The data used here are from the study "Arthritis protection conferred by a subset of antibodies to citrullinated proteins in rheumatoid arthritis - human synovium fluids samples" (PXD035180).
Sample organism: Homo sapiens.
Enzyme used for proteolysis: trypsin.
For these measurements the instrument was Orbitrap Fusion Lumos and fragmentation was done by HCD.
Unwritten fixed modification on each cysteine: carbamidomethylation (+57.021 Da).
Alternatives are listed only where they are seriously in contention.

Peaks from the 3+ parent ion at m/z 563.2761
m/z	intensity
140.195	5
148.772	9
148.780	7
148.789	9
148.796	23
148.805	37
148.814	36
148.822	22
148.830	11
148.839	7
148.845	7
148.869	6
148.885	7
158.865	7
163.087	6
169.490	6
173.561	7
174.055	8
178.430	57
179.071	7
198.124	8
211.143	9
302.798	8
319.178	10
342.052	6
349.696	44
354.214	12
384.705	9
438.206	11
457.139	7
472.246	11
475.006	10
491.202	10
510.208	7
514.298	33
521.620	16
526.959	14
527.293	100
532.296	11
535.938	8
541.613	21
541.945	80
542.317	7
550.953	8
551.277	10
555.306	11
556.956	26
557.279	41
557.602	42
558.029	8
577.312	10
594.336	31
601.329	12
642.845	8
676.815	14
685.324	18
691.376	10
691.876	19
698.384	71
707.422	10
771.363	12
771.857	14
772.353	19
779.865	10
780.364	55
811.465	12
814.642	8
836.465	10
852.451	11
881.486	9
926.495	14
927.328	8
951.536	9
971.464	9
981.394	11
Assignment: KW(kyn)QEEM(ox)ELYRQK
Confidence: probable
Monoisotopic mass: 1686.8036 Da; Precursor error: +1.7 ppm; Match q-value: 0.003; Protein: Apolipoprotein A-I (APOA1, P02647); Position in protein: 131-142; Protein's organism: Homo sapiens; Precursor neutral mass: 1686.806 Da; Order not shown by the fragments: Q3-M6, Y9-Q11
Marked peaks:
594.336: y4
707.422: y5
354.214: y5^2
836.465: y6
685.324: y10^2
780.364: y11^2
319.178: b2
981.394: b7
491.202: b7^2
771.363: b11^2
577.312: y4-17
676.815: y10-17^2
771.857: y11-17^2
541.945: precursor-64^3
557.279: precursor-18^3
557.602: precursor-17^3
772.353: y11-17^2 iso1